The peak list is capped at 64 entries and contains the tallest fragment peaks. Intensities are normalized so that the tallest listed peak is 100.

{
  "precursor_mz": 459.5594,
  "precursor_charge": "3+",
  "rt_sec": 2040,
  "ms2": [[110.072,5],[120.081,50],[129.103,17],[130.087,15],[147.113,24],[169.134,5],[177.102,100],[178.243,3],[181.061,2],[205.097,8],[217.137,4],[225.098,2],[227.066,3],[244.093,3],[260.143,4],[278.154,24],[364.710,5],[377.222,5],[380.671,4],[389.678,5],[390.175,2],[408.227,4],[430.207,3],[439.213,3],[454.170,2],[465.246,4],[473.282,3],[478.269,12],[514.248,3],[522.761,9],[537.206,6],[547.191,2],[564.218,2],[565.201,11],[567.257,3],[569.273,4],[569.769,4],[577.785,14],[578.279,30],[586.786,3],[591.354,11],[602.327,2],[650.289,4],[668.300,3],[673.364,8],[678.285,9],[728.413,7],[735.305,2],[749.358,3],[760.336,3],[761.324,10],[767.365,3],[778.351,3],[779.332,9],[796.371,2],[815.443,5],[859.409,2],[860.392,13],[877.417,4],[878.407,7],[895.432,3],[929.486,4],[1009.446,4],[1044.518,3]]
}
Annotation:
147.113 → y(1)+
278.154 → y(2)+
377.222 → y(3)+
478.269 → y(4)+
591.354 → y(5)+
728.413 → y(6)+
364.710 → y(6)++
815.443 → y(7)+
408.227 → y(7)++
929.486 → y(8)+
465.246 → y(8)++
1044.518 → y(9)+
522.761 → y(9)++
586.786 → y(10)++
205.097 → b(2)+
129.103 → y(1)-H2O+
130.087 → y(1)-NH3+
260.143 → y(2)-H2O+
514.248 → y(9)-NH3++
577.785 → y(10)-H2O++
578.279 → y(10)-NH3++
177.102 → a(2)+
225.098 → int. SH
244.093 → int. QD
454.170 → int. DNSH
110.072 → imm H
120.081 → imm F
Top candidate: GFQDNSHLTVMK - 0.99
Elemental formula: C59H93N17O19S; Monoisotopic mass: 1375.6554 Da; Backbone bonds with an ion: 10 of 11; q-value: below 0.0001; Observed mass: 1375.656 Da; Residues the ladder does not order: G1-F2

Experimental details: organism=Moorella thermoacetica ATCC 39073. Proteins extracted with 1% SDS and 8 M urea, sonicated, trypsin digested, C18 spin column cleanup; EASY-nano-LC 1200 coupled to Orbitrap Fusion Lumos, DDA, label-free. The sample: strain: ATCC 39073. The protease here was trypsin. The spectra come from Orbitrap Fusion Lumos, and fragmentation was by HCD.